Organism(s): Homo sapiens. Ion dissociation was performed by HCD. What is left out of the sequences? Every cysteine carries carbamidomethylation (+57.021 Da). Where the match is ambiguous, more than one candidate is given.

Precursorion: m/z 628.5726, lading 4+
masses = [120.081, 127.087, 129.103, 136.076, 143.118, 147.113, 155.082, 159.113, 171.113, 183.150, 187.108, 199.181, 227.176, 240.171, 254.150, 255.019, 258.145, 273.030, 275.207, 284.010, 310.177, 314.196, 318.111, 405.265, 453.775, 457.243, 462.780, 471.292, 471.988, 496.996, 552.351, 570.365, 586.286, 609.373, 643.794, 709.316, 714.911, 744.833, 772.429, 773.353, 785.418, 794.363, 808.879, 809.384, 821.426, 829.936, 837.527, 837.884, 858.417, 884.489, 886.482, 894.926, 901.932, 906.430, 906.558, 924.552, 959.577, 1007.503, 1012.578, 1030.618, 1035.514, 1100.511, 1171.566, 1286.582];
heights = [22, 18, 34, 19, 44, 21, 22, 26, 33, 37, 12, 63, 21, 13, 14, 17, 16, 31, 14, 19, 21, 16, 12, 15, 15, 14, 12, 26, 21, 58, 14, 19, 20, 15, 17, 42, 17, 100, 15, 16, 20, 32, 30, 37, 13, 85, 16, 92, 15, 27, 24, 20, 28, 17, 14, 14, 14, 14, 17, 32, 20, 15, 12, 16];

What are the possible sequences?
KAVATVGPISVAMDAGHSSFQFYK - very high, 99%

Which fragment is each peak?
[(120.081, "imm F"), (129.103, "y1-H2O"), (136.076, "imm Y"), (147.113, "y1"), (254.150, "VGP internal"), (258.145, "TVG internal"), (310.177, "y2"), (314.196, "b7(2+)"), (318.111, "AMD internal"), (453.775, "b10-H2O(2+)"), (457.243, "y3"), (462.780, "b10(2+)"), (471.292, "b5"), (552.351, "b6-H2O"), (570.365, "b6"), (586.286, "y10(2+)"), (609.373, "b7-H2O"), (643.794, "y11(2+)"), (709.316, "y12(2+)"), (744.833, "y13(2+)"), (794.363, "y14(2+)"), (837.527, "b9"), (837.884, "y15(2+)"), (906.430, "y7"), (924.552, "b10"), (1100.511, "y9"), (1171.566, "y10"), (1286.582, "y11")]

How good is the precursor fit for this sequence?
Calculation gives m/z 628.5730, hence an error of -0.6 ppm.

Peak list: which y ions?
y1, y2, y3, y7, y9, y10, y11, y12, y13, y14 and y15.

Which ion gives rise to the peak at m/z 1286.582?
Identity of m/z 1286.582: y11 - the last 11 residues (DAGHSSFQFYK), charge 1+.